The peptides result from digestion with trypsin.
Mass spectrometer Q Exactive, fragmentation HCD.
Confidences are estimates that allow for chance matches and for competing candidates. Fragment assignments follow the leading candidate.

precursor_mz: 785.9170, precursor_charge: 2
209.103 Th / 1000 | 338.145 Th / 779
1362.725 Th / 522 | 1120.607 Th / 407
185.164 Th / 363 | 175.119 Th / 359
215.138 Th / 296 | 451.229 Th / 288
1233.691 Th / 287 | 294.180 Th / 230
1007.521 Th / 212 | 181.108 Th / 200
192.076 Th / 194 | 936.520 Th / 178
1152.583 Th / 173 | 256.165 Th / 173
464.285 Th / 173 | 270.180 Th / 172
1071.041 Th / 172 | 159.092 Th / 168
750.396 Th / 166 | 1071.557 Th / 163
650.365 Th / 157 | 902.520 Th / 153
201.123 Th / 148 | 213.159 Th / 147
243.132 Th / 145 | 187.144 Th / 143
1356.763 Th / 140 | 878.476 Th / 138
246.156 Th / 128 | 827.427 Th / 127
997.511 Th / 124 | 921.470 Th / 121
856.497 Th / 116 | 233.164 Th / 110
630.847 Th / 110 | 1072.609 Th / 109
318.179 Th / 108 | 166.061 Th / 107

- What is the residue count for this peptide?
  Peptide length = 13 residues.

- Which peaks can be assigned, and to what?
  294.180 = y2+ +FK; 464.285 = y4+ +GL; 650.365 = y5+ +W; 878.476 = y7+ +EV; 1007.521 = y8+ +E; 1120.607 = y9+ +L; 1233.691 = y10+ +I; 1362.725 = y11+ +E; 750.396 = y12++ +H; 209.103 = b2+ +AH; 338.145 = b3+ +E; 451.229 = b4+ +I; 921.470 = b8+; 181.108 = a2+; 215.138 = int EI-CO; 243.132 = int EI; 318.179 = int GLF; 159.092 = W immonium

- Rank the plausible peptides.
  1. AHEILEEVWGLFK [high]

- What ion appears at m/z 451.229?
  Peak m/z 451.229 -> b4+: the first 4 residues (AHEI), charge 1+.

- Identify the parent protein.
  Uncharacterized protein aq_591 (aq_591, O66853), residues 239 to 251.

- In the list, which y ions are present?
  y2, y4, y5, y7, y8, y9, y10, y11 and y12.